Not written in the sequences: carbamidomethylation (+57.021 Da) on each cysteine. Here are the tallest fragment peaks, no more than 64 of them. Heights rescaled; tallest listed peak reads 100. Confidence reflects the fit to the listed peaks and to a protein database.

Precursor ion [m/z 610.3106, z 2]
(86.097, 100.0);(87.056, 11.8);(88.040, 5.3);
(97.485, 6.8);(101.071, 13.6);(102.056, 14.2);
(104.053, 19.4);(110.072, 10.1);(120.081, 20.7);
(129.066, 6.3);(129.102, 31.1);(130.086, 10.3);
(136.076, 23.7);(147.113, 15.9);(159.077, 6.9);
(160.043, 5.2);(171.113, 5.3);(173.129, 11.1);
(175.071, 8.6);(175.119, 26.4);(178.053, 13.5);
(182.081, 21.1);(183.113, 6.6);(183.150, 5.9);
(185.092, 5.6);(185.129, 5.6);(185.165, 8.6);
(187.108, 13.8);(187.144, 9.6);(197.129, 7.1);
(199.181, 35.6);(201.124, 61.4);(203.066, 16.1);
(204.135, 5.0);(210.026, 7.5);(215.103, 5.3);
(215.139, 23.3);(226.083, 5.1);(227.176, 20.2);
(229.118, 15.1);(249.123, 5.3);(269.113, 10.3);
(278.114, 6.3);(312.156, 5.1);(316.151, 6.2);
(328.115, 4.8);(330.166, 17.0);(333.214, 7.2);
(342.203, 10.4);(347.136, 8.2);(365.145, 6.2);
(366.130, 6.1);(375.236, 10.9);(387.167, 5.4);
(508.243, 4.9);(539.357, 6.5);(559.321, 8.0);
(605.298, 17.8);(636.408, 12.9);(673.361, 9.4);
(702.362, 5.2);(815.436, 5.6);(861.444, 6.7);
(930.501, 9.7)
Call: SAMGTVNPSSLR, 99%
Chemical formula: C49H86N16O18S
Theoretical neutral mass: 1218.6027 Da
Mass error: +3.3 ppm
Intensity explained: 25%
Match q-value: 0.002
Precursor neutral mass: 1218.607 Da
Order not fixed by the main ion series: S1-A2, T5-V6, P8-S9, S10-L11
Explained peaks: 86.097 = imm L/I, 87.056 = imm N, 104.053 = imm M, 159.077 = b2, 175.119 = y1, 347.136 = b4, 375.236 = y3, 559.321 = y5, 673.361 = y6, 930.501 = y9

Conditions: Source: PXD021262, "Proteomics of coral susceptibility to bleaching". Sample details: organism: Montipora capitata; material: coral tissue and skeletal matrix. Protein cleavage by trypsin. Precursors were fragmented using HCD; instrument: Q Exactive.